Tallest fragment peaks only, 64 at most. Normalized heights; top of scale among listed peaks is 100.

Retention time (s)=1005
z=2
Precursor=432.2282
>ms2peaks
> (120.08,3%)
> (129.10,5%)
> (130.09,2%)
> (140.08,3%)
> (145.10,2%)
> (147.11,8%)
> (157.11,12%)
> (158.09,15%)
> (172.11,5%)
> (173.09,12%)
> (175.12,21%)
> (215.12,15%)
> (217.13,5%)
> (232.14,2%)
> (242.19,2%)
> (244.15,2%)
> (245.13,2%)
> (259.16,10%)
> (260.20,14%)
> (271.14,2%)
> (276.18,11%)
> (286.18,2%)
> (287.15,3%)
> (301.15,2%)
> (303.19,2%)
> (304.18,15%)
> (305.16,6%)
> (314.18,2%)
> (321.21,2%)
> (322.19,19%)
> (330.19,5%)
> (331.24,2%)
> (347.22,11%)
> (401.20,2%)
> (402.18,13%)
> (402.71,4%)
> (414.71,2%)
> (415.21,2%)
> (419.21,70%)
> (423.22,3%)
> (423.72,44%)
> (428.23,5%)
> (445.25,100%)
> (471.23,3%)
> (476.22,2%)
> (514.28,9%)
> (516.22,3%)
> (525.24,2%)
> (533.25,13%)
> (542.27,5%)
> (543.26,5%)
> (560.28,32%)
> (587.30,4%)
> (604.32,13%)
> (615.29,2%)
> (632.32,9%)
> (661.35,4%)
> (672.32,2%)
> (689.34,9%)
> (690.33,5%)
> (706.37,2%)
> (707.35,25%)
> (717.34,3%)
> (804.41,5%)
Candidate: RFN(deam)GGVGR, probability 0.99
Modifications: deamidation on N3; Elemental formula: C36H58N14O11; Mass error: +1.0 ppm; Intensity explained: 74%; Backbone bonds with an ion: 7 of 7; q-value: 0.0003; Organism: Trichoplusia ni
Ions assigned:
| m/z | ion |
|---|---|
| 175.12 | y1 |
| 232.14 | y2 |
| 445.25 | y5 |
| 560.28 | y6 |
| 707.35 | y7 |
| 304.18 | b2 |
| 419.21 | b3 |
| 476.22 | b4 |
| 533.25 | b5 |
| 632.32 | b6 |
| 689.34 | b7 |
| 157.11 | y1-H2O |
| 158.09 | y1-NH3 |
| 215.12 | y2-NH3 |
| 314.18 | y3-NH3 |
| 428.23 | y5-NH3 |
| 543.26 | y6-NH3 |
| 690.33 | y7-NH3 |
| 287.15 | b2-NH3 |
| 401.20 | b3-H2O |
| 402.18 | b3-NH3 |
| 516.22 | b5-NH3 |
| 615.29 | b6-NH3 |
| 672.32 | b7-NH3 |
| 276.18 | a2 |
| 604.32 | a6 |
| 661.35 | a7 |
| 423.22 | prec-H2O++ |
| 423.72 | prec-NH3++ |
| 271.14 | internal GGVG |
| 120.08 | immonium F |

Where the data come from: Taxonomy: Trichoplusia ni. Sample details: strain: High Five cells; material: purified recombinant human UBR4/KCMF1/CALM1 complex with copurified insect proteins; extract: HisTrap affinity and size-exclusion purification. The peptides come from proteins digested with trypsin. How were the spectra acquired? On Orbitrap Exploris 480, using HCD.